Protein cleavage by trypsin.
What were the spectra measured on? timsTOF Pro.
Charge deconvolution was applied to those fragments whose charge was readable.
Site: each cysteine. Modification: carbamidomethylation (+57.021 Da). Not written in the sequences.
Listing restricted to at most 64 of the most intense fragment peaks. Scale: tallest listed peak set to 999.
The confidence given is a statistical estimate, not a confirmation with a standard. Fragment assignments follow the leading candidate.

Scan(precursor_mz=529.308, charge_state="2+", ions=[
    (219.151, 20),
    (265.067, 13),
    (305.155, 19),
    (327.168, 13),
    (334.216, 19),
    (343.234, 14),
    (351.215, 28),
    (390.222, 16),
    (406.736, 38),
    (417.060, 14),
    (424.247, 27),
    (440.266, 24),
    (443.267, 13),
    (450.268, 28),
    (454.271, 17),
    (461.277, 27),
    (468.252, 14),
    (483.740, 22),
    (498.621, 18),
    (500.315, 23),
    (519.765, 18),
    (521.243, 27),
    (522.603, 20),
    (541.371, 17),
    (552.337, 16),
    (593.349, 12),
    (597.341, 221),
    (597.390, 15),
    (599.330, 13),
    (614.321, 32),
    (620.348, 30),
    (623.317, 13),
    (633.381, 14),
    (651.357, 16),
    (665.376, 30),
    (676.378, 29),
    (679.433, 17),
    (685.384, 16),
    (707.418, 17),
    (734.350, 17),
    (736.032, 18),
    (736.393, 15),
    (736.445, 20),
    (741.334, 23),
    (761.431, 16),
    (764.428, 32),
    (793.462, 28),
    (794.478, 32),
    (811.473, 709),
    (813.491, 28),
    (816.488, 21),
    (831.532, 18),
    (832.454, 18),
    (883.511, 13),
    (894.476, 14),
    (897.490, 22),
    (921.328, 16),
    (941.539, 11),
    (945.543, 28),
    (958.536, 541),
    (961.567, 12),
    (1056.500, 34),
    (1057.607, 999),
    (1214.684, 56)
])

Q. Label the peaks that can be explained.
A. y4 = 450.268 | y5 +F = 597.341 | y6 +K(+86.04) = 811.473 | y7 +F = 958.536 | b3 +VFK(+86.04) = 461.277 | b5 +FV = 707.418 | b6 +G = 764.428 | b3-H2O = 443.267 | b7-NH3 = 894.476 | a2 = 219.151 | a6 = 736.445 | prec = 1057.607

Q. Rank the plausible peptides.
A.
#1 VFK(+86.04)FVGFK - 90%

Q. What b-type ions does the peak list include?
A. b3, b5 and b6.

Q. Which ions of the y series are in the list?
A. y4, y5, y6 and y7.

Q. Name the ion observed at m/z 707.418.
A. At m/z 707.418: b5, corresponding to the first 5 residues (VFKFV), charge 1+.

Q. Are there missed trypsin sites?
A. No missed cleavages.